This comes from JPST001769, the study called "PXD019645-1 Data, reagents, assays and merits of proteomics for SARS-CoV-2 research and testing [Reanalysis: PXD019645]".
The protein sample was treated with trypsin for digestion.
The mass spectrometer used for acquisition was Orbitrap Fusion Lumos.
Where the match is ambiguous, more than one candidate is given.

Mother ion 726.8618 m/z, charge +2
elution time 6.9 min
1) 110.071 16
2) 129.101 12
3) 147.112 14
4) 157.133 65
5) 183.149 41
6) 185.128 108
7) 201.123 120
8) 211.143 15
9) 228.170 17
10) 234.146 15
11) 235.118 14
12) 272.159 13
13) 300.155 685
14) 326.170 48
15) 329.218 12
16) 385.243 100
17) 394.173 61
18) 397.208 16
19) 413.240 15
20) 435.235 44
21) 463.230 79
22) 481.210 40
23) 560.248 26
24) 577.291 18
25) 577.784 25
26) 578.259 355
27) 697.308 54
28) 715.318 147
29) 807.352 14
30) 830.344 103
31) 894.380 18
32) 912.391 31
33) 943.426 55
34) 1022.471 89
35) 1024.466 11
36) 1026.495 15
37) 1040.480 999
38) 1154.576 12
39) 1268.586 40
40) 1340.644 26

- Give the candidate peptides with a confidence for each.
  1) IADIPIDHPSC(+57.02)SK: 99%

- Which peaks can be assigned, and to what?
  imm H (110.07) | y(1)-H2O (129.10) | y(1) (147.11) | a(2) (157.13) | int(IP-CO) (183.15) | b(2) (185.13) | int(IP) (211.14) | y(2) (234.15) | int(HP) (235.12) | a(3) (272.16) | b(3) (300.16) | int(DIP) (326.17) | a(4) (385.24) | y(3) (394.17) | int(ADIP) (397.21) | b(4) (413.24) | int(PIDH) (463.23) | y(4) (481.21) | y(5)-H2O (560.25) | y(10) 2+ (577.29) | y(5) (578.26) | y(6)-H2O (697.31) | y(6) (715.32) | y(7) (830.34) | y(8) (943.43) | y(9)-H2O (1022.47) | y(9) (1040.48) | y(11) (1268.59)

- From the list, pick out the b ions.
  b2, b3 and b4.

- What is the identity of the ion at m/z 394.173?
  The peak at m/z 394.173 is y(3): the last 3 residues (CSK), charge 1+.

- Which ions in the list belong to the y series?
  y1, y2, y3, y4, y5, y6, y7, y8, y9, y10 and y11.

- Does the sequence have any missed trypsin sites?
  Missed sites: 0.